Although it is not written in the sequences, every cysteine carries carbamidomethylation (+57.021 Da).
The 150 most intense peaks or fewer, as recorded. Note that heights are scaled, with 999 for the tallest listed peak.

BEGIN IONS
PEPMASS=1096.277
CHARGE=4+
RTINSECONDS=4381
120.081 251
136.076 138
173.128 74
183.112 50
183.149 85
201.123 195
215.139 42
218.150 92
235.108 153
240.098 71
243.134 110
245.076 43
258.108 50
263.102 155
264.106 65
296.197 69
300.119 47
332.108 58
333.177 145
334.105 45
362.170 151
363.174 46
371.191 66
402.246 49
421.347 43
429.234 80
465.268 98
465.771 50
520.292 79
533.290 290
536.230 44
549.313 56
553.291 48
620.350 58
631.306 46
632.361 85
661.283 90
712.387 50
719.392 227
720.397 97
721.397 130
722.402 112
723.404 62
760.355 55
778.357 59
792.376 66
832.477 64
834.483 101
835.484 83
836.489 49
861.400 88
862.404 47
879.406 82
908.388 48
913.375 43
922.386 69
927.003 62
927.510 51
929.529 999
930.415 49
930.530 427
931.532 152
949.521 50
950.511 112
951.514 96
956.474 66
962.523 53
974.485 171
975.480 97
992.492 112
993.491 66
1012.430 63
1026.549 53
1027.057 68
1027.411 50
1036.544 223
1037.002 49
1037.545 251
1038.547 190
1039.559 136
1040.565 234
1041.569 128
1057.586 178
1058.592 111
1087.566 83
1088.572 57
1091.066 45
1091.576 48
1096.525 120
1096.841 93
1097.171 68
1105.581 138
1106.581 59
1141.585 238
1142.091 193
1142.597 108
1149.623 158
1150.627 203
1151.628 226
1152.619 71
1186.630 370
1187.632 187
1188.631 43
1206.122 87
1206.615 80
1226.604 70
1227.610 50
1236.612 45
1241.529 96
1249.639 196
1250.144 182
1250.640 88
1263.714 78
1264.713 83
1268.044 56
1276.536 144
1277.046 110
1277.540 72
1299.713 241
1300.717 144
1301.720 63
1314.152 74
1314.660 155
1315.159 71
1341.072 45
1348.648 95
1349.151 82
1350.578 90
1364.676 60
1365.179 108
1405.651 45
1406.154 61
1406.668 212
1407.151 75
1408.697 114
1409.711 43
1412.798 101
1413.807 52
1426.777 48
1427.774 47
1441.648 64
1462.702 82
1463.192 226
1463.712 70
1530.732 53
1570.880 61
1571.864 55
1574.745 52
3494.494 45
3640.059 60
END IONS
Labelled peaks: none made
Ranking: unknown
Neutral mass: 4381.079 Da

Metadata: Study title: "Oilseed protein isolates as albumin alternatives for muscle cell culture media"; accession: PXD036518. Recorded for this sample: organism: Glycine max; material: soybean protein isolate; extract: alkaline extraction, acid precipitation, soluble at pH 7.2, ultrafiltration 3 kDa. Digested with trypsin. Fragmentation was carried out by HCD, with Orbitrap Exploris 480 as the instrument.